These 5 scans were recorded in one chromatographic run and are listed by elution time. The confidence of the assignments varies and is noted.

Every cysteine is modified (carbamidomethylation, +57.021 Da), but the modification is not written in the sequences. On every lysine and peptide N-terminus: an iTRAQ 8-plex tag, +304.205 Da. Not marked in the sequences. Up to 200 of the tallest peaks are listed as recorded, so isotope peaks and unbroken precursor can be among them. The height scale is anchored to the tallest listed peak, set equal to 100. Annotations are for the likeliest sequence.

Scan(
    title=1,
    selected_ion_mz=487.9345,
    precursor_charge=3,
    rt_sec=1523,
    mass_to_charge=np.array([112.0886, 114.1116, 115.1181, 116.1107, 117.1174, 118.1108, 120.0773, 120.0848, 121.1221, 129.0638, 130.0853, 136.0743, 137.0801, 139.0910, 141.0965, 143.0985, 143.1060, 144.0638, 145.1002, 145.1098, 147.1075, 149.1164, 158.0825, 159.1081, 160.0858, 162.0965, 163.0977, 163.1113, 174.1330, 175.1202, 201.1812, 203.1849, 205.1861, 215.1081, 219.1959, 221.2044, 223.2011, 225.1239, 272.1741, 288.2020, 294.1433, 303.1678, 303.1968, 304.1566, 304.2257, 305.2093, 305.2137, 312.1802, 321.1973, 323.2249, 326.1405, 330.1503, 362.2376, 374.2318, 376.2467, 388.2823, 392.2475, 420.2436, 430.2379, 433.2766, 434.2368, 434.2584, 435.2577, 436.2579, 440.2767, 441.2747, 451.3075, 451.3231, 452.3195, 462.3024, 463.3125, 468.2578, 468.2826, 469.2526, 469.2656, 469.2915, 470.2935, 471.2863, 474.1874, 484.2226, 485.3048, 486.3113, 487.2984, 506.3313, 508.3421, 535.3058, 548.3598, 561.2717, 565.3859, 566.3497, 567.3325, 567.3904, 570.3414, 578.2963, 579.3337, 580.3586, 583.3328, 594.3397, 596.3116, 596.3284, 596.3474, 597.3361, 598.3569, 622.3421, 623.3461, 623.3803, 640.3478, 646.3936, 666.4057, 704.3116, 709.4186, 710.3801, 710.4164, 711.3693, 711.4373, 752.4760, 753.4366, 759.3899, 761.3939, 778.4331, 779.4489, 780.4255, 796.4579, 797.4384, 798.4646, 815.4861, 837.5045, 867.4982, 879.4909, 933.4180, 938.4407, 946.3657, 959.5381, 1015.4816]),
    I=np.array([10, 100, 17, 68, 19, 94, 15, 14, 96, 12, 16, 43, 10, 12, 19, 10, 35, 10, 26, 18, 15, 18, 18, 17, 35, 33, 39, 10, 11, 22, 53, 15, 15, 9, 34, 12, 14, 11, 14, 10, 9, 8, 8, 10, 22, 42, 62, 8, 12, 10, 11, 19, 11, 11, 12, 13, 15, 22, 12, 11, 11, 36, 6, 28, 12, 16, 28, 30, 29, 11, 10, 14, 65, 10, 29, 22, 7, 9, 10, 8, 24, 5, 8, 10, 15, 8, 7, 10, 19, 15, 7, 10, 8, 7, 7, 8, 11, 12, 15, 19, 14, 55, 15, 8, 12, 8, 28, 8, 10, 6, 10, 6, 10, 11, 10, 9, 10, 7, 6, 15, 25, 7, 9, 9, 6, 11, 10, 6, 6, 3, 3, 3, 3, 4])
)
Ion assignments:
451.32 → y1 +K
508.34 → y2 +G
879.49 → y6
436.26 → b1 +M
583.33 → b2 +F
640.35 → b3 +G
622.34 → b3-H2O
305.21 → tag ion
114.11 → reporter
115.12 → reporter
116.11 → reporter
117.12 → reporter
118.11 → reporter
121.12 → reporter
Possible sequences:
1) MFGAENGK (prob. 70%)
2) something else (prob. 30%)

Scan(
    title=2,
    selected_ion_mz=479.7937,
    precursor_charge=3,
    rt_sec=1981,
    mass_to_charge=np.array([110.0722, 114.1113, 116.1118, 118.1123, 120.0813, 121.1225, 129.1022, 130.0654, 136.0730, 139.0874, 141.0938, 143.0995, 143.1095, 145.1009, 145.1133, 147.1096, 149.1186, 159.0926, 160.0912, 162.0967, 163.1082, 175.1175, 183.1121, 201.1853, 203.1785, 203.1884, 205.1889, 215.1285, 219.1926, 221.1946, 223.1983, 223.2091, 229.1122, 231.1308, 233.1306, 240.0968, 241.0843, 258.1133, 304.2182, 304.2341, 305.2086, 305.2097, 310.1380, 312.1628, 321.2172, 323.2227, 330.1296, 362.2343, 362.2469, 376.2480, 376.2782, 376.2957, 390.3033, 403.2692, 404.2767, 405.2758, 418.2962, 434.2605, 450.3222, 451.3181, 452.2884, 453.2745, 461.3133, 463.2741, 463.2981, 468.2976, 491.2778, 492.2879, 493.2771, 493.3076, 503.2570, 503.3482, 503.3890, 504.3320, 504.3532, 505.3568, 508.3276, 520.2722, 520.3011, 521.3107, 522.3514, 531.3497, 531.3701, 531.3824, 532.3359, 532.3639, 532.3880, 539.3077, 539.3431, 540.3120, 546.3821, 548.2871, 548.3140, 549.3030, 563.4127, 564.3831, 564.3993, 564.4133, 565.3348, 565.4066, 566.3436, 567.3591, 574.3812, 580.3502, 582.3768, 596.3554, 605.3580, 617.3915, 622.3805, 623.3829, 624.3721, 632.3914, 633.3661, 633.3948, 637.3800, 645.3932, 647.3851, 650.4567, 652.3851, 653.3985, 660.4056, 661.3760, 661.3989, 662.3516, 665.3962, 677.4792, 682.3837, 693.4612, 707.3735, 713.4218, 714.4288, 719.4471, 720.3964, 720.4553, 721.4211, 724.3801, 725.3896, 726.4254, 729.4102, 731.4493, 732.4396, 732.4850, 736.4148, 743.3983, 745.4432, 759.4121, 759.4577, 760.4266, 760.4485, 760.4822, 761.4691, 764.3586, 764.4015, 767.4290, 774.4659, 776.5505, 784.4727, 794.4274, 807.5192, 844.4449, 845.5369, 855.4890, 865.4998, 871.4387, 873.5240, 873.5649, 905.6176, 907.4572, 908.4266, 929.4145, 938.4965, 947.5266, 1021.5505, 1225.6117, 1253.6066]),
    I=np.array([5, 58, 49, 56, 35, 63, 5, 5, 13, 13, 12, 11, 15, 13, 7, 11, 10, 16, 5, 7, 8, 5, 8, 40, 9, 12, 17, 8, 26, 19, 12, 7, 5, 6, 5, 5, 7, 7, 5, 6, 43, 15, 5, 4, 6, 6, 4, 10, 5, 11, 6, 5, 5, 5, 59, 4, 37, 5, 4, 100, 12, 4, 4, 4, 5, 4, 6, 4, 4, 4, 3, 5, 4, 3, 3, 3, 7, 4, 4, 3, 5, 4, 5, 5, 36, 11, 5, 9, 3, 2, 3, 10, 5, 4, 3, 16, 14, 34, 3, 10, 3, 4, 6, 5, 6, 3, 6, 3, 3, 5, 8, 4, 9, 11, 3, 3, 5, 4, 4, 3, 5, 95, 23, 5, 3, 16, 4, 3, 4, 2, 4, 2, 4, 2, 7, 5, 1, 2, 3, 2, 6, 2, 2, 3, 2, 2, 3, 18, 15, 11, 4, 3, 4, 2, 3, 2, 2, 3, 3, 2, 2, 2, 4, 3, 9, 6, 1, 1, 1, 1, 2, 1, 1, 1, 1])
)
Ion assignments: no assignments
Possible sequences: unassigned

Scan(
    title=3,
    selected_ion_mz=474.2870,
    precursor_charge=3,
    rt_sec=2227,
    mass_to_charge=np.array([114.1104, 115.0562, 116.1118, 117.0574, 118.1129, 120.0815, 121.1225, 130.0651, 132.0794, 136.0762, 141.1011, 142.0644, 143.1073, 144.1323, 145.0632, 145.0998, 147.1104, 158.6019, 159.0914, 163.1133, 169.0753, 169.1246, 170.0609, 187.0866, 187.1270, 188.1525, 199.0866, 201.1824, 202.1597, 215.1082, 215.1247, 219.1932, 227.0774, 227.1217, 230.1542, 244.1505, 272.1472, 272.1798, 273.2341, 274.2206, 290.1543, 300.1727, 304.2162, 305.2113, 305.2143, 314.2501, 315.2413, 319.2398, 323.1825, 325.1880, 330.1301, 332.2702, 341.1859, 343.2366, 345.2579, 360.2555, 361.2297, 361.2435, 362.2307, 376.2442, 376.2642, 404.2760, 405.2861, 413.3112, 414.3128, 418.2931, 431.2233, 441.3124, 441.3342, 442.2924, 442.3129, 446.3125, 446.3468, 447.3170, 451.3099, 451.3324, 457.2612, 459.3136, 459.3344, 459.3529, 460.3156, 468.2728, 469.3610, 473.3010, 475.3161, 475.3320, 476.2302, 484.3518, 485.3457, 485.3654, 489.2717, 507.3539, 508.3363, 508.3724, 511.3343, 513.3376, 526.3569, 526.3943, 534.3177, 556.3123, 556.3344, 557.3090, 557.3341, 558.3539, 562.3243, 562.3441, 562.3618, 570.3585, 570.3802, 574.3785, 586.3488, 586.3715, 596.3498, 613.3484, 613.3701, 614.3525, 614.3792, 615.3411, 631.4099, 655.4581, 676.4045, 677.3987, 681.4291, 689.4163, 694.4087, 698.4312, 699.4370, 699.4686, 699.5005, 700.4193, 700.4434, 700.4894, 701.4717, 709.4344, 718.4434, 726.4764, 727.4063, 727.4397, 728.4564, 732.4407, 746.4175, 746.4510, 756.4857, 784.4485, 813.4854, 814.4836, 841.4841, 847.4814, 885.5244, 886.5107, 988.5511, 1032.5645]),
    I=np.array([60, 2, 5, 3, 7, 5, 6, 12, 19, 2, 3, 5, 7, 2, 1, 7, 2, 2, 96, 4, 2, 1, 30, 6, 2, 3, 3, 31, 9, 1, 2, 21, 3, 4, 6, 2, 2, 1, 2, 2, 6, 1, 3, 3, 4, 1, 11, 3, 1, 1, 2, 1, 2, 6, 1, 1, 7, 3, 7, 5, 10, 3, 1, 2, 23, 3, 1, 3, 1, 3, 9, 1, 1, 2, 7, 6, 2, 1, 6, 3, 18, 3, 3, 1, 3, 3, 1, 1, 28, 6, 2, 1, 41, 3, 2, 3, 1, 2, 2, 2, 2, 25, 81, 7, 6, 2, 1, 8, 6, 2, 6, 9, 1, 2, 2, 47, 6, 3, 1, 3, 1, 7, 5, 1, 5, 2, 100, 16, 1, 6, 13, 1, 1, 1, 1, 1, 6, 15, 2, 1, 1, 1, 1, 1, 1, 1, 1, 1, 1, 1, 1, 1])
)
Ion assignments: no assignments
Possible sequences: unassigned

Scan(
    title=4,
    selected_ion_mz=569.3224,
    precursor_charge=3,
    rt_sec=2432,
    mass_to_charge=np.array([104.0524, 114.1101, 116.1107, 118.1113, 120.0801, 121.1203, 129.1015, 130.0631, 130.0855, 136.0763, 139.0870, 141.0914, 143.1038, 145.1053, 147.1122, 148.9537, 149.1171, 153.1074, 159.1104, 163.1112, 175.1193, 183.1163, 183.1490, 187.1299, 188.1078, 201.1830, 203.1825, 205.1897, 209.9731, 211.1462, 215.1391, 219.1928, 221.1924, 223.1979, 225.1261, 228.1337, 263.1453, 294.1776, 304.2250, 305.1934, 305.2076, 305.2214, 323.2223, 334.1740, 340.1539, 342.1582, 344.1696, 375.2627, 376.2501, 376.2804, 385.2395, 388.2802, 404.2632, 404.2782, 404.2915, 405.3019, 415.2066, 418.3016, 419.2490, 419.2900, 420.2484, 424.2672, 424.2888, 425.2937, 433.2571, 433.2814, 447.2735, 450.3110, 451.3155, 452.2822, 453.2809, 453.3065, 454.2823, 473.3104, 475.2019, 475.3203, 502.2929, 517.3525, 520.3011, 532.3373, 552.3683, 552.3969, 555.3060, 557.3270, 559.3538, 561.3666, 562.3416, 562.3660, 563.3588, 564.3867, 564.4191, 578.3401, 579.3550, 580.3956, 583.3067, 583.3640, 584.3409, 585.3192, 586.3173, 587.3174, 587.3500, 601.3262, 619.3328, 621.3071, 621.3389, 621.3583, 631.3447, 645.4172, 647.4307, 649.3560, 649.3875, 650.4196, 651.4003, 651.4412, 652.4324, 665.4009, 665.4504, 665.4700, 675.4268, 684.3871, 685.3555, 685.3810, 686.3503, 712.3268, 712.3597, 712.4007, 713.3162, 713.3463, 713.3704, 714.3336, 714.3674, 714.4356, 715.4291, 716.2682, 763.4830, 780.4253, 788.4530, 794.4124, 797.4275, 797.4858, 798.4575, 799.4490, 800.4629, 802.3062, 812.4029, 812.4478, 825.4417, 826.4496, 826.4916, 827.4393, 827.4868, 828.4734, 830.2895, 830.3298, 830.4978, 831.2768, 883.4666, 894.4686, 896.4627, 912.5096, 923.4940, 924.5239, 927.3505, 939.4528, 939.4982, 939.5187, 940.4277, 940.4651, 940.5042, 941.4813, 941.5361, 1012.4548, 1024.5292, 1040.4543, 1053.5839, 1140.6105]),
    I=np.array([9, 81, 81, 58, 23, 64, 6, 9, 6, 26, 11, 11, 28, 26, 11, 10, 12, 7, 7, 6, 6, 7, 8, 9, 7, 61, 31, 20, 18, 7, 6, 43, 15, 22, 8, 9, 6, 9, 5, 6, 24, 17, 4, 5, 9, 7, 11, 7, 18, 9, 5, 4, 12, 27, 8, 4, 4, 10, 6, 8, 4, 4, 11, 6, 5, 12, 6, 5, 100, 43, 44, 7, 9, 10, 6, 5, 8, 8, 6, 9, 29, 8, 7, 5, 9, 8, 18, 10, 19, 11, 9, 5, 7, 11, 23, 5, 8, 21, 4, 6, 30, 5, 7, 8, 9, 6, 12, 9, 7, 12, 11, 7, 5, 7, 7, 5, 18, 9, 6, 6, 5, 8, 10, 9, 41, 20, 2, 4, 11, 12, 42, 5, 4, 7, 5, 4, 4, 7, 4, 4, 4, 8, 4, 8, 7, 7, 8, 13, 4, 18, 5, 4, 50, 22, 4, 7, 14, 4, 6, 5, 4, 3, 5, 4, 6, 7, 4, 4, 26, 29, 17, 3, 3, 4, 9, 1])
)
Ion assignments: no assignments
Possible sequences: no confident match

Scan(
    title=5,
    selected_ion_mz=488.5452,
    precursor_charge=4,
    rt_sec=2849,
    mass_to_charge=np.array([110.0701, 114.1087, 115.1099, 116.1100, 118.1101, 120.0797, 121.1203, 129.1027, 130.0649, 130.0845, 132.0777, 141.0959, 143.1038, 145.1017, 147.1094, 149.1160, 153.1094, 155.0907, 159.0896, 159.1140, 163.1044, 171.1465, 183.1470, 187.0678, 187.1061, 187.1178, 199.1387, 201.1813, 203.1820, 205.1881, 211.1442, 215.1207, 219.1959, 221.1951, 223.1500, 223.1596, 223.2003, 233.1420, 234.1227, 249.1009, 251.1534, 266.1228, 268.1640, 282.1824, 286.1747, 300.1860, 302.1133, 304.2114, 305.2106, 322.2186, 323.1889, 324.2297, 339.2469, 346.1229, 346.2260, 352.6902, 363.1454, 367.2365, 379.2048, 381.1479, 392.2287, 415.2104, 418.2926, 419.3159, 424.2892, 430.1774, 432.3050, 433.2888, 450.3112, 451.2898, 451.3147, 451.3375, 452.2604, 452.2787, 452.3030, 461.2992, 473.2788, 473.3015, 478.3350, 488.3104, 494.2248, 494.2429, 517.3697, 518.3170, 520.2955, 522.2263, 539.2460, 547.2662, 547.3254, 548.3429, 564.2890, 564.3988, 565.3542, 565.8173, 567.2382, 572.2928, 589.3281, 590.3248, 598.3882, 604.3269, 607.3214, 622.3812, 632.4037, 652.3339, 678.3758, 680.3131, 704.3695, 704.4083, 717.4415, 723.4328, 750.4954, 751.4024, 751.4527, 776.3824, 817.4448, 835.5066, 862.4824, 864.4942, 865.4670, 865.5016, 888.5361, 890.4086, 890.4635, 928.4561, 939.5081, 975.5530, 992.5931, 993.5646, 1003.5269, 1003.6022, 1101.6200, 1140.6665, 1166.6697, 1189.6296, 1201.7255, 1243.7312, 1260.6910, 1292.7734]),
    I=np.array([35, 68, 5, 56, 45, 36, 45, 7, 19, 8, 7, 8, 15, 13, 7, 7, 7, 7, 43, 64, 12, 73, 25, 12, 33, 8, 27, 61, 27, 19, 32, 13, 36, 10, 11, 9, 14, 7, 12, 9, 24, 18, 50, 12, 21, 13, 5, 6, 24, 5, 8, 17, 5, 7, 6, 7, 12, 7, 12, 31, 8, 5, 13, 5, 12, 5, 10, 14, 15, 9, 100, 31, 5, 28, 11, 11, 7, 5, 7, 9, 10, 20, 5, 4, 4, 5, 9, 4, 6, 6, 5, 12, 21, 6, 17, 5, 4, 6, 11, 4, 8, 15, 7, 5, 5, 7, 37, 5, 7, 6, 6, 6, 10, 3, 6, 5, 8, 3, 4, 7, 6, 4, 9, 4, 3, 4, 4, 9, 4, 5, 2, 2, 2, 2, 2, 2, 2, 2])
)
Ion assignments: no assignments
Possible sequences: not identified

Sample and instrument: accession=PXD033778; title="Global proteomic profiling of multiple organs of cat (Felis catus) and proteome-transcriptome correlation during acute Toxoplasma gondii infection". The sample was taken from Felis catus. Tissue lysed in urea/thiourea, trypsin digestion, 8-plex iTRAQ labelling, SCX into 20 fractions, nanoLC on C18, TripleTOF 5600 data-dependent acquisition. Experimental condition: time: 7 days post-infection. Proteolysis: trypsin. Note that the instrument was TripleTOF 5600.